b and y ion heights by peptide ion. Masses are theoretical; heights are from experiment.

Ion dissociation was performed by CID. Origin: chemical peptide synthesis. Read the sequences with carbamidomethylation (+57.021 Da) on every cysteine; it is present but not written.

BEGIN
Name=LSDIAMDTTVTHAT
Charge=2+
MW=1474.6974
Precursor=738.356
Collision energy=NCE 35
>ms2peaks
[316.150, 20%] b3
[328.162, 7%] y3
[423.204, 1%] y8(2+)
[429.209, 32%] y4
[429.234, 32%] b4
[488.724, 1%] y9(2+)
[500.271, 27%] b5
[524.242, 1%] y10(2+)
[528.278, 23%] y5
[580.784, 1%] y11(2+)
[629.325, 29%] y6
[631.312, 20%] b6
[638.298, 2%] y12(2+)
[643.308, 31%] b12(2+)
[678.827, 53%] b13(2+)
[681.814, 2%] y13(2+)
[730.373, 16%] y7
[746.339, 5%] b7
[845.400, 63%] y8
[847.387, 12%] b8
[948.434, 14%] b9
[976.440, 77%] y9
[1047.478, 100%] y10
[1047.503, 100%] b10
[1148.550, 5%] b11
[1160.562, 8%] y11
[1275.589, 9%] y12
[1285.609, 7%] b12
[1356.646, 1%] b13
[1362.621, 1%] y13
END

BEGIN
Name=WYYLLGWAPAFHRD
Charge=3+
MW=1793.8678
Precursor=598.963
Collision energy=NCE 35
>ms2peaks
[214.106, 1%] y3(2+)
[290.146, 1%] y2
[323.159, 3%] y5(2+)
[350.150, 9%] b2
[371.685, 18%] y6(2+)
[407.204, 14%] y7(2+)
[427.205, 1%] y3
[500.243, 4%] y8(2+)
[513.213, 5%] b3
[528.754, 34%] y9(2+)
[574.273, 3%] y4
[585.296, 19%] y10(2+)
[626.297, 2%] b4
[641.838, 20%] y11(2+)
[645.310, 1%] y5
[723.370, 100%] y12(2+)
[739.381, 5%] b5
[742.363, 9%] y6
[753.372, 1%] b12(2+)
[796.403, 1%] b6
[804.902, 14%] y13(2+)
[813.400, 1%] y7
[831.422, 1%] b13(2+)
[982.482, 1%] b7
[999.480, 1%] y8
[1053.519, 1%] b8
[1056.501, 1%] y9
[1169.585, 1%] y10
[1368.678, 1%] b11
END

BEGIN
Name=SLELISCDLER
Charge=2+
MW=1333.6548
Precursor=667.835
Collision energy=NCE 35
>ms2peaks
[201.123, 3%] b2
[304.162, 5%] y2
[330.166, 11%] b3
[346.655, 1%] y5(2+)
[390.171, 1%] y6(2+)
[417.246, 3%] y3
[443.250, 25%] b4
[446.713, 1%] y7(2+)
[503.255, 1%] y8(2+)
[532.273, 7%] y4
[556.334, 29%] b5
[567.777, 14%] y9(2+)
[624.319, 1%] y10(2+)
[643.366, 10%] b6
[692.303, 22%] y5
[779.335, 100%] y6
[803.397, 3%] b7
[892.419, 33%] y7
[918.424, 2%] b8
[1005.503, 15%] y8
[1031.508, 4%] b9
[1134.546, 6%] y9
[1160.550, 4%] b10
END

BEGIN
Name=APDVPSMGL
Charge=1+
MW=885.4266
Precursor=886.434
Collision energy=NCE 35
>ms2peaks
[284.124, 2%] b3
[320.164, 5%] y3
[383.193, 4%] b4
[407.196, 1%] y4
[480.245, 2%] b5
[504.249, 100%] y5
[567.277, 3%] b6
[603.317, 9%] y6
[698.318, 21%] b7
[718.344, 1%] y7
[755.339, 15%] b8
[815.397, 3%] y8
END

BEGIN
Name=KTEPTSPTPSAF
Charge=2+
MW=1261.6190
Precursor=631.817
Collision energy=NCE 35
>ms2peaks
[230.150, 2%] b2
[237.123, 6%] y2
[324.155, 1%] y3
[359.193, 17%] b3
[371.193, 1%] b7(2+)
[421.208, 70%] y4
[456.245, 1%] b4
[470.243, 2%] b9(2+)
[513.759, 4%] b10(2+)
[522.256, 6%] y5
[549.277, 100%] b11(2+)
[557.293, 14%] b5
[619.309, 31%] y6
[644.325, 28%] b6
[706.341, 15%] y7
[741.378, 2%] b7
[807.388, 2%] y8
[842.425, 96%] b8
[904.441, 43%] y9
[939.478, 1%] b9
[1026.510, 16%] b10
[1033.484, 5%] y10
[1097.547, 24%] b11
[1134.531, 1%] y11
END

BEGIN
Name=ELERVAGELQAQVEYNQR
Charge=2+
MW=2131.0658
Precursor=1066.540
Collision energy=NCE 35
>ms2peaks
[303.178, 1%] y2
[417.220, 5%] y3
[499.269, 2%] b9(2+)
[528.278, 15%] b4
[563.299, 5%] b10(2+)
[568.278, 3%] y9(2+)
[580.284, 36%] y4
[627.346, 8%] b5
[689.341, 6%] y11(2+)
[698.383, 8%] b6
[709.326, 16%] y5
[753.371, 5%] y13(2+)
[755.405, 9%] b7
[808.395, 15%] y6
[858.434, 4%] b15(2+)
[880.956, 100%] y15(2+)
[884.447, 37%] b8
[915.455, 9%] b16(2+)
[936.453, 24%] y7
[945.477, 14%] y16(2+)
[979.484, 16%] b17(2+)
[997.531, 14%] b9
[1002.019, 76%] y17(2+)
[1007.490, 22%] y8
[1125.590, 18%] b10
[1135.549, 16%] y9
[1196.627, 13%] b11
[1248.633, 70%] y10
[1324.686, 16%] b12
[1377.676, 18%] y11
[1423.754, 14%] b13
[1434.697, 31%] y12
[1505.734, 25%] y13
[1552.797, 54%] b14
[1604.803, 23%] y14
[1715.860, 6%] b15
[1760.904, 1%] y15
[1829.903, 5%] b16
[1957.961, 17%] b17
END

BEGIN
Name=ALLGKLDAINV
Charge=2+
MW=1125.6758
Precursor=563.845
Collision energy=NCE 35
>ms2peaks
[185.128, 13%] b2
[232.129, 43%] y2
[242.168, 1%] b5(2+)
[298.213, 11%] b3
[345.213, 7%] y3
[355.234, 2%] b4
[356.224, 2%] b7(2+)
[415.243, 3%] y8(2+)
[416.250, 12%] y4
[448.284, 7%] b9(2+)
[471.785, 42%] y9(2+)
[483.329, 16%] b5
[505.306, 99%] b10(2+)
[528.327, 8%] y10(2+)
[531.277, 5%] y5
[596.413, 7%] b6
[644.361, 2%] y6
[711.440, 24%] b7
[772.456, 2%] y7
[782.477, 16%] b8
[829.478, 28%] y8
[895.561, 100%] b9
[942.562, 25%] y9
[1009.604, 17%] b10
END

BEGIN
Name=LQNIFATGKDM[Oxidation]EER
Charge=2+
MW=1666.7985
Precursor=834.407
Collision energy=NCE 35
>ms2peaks
[242.150, 7%] b2
[304.162, 18%] y2
[356.193, 24%] b3
[433.204, 3%] y3
[440.695, 1%] y7(2+)
[469.277, 16%] b4
[487.277, 2%] b9(2+)
[491.219, 1%] y8(2+)
[526.737, 2%] y9(2+)
[544.790, 1%] b10(2+)
[580.240, 28%] y4
[600.272, 10%] y10(2+)
[616.345, 8%] b5
[618.308, 1%] b11(2+)
[656.814, 10%] y11(2+)
[682.829, 10%] b12(2+)
[687.382, 9%] b6
[695.266, 24%] y5
[713.835, 56%] y12(2+)
[747.351, 1%] b13(2+)
[777.865, 10%] y13(2+)
[788.430, 8%] b7
[823.361, 9%] y6
[845.452, 2%] b8
[880.383, 52%] y7
[973.547, 5%] b9
[981.431, 62%] y8
[1052.468, 71%] y9
[1088.573, 29%] b10
[1199.536, 100%] y10
[1235.609, 2%] b11
[1312.620, 12%] y11
[1364.651, 14%] b12
[1426.663, 18%] y12
[1493.694, 6%] b13
[1554.722, 1%] y13
END

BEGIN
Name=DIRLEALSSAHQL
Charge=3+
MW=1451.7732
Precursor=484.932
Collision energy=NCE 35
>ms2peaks
[132.102, 1%] y1
[193.113, 1%] b3(2+)
[199.113, 1%] y3(2+)
[229.118, 5%] b2
[234.632, 1%] y4(2+)
[260.160, 5%] y2
[278.148, 6%] y5(2+)
[314.177, 6%] b5(2+)
[321.664, 39%] y6(2+)
[349.695, 19%] b6(2+)
[378.206, 15%] y7(2+)
[385.219, 3%] b3
[397.219, 16%] y3
[406.237, 89%] b7(2+)
[413.725, 13%] y8(2+)
[449.753, 49%] b8(2+)
[468.257, 48%] y4
[493.269, 10%] b9(2+)
[498.303, 3%] b4
[528.788, 4%] b10(2+)
[534.788, 1%] y10(2+)
[555.289, 67%] y5
[597.317, 7%] b11(2+)
[612.838, 7%] y11(2+)
[627.346, 20%] b5
[642.321, 100%] y6
[661.347, 29%] b12(2+)
[669.380, 1%] y12(2+)
[698.383, 63%] b6
[755.405, 4%] y7
[811.467, 31%] b7
[826.442, 1%] y8
[898.499, 3%] b8
[955.484, 1%] y9
[1056.568, 1%] b10
[1193.627, 1%] b11
END